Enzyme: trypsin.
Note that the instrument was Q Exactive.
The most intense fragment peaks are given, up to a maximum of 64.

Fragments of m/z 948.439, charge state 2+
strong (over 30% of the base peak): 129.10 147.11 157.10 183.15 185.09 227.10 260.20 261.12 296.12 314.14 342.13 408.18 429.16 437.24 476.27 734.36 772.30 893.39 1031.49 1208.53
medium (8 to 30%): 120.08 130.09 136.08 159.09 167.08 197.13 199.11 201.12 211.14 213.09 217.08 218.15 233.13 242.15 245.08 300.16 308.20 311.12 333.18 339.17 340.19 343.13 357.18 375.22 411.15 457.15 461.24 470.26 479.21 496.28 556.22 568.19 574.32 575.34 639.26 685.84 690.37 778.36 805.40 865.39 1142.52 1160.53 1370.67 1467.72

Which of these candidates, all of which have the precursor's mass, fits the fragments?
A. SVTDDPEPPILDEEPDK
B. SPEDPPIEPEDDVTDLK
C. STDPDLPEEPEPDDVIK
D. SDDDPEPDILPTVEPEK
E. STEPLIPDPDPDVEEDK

Option B.

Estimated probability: 99%
Assigned peaks: 147.11 (y1) | 260.20 (y2) | 375.22 (y3) | 476.27 (y4) | 575.34 (y5) | 690.37 (y6) | 805.40 (y7) | 1031.49 (y9) | 1160.53 (y10) | 1370.67 (y12) | 685.84 (y12(2+)) | 1467.72 (y13) | 734.36 (y13(2+)) | 185.09 (b2) | 314.14 (b3) | 429.16 (b4) | 865.39 (b8) | 129.10 (y1-H2O) | 130.09 (y1-NH3) | 1142.52 (y10-H2O) | 167.08 (b2-H2O) | 296.12 (b3-H2O) | 411.15 (b4-H2O) | 157.10 (a2) | 183.15 (internal PI-CO) | 199.11 (internal PE-CO) | 201.12 (internal VT) | 211.14 (internal PI) | 213.09 (internal DP) | 217.08 (internal TD) | 227.10 (internal PE) | 245.08 (internal ED) | 308.20 (internal PPI) | 340.19 (internal PIE) | 342.13 (internal PED) | 437.24 (internal PPIE) | 457.15 (internal PEDD) | 556.22 (internal PEDDV)